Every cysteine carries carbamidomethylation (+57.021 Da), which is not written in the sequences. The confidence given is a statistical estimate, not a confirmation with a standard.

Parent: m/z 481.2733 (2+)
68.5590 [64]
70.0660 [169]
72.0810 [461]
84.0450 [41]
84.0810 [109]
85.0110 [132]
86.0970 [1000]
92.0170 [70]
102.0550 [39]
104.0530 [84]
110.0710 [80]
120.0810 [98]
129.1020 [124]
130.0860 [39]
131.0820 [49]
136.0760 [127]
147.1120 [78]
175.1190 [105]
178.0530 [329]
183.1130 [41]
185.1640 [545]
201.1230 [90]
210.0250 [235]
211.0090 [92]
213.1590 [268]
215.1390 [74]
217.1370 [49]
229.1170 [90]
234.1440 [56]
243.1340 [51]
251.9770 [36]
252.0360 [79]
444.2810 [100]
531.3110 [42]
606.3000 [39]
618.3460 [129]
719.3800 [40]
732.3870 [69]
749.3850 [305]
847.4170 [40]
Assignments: y1 +K (147.1120); y2 +S (234.1440); y4 +PL (444.2810); y5 +S (531.3110); y6 +S (618.3460); y7 +M (749.3850); b2 +VL (213.1590); y1-H2O (129.1020); y1-NH3 (130.0860); a2 (185.1640); int(LS-H2O) (183.1130); int(LS) (201.1230); imm. P (70.0660); imm. V (72.0810); imm. K-NH3 (84.0810); imm. L/I (86.0970); imm. M (104.0530)
Candidates:
  VLMSSPLSK	confident, 99%
Monoisotopic mass: 960.5314 Da | Mass error: +0.7 ppm | Intensity explained: 64% | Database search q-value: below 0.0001 | Precursor neutral mass: 960.532 Da

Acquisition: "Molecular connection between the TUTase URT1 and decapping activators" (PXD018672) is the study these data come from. The sample material stems from Arabidopsis thaliana. Proteins were subjected to digestion with trypsin.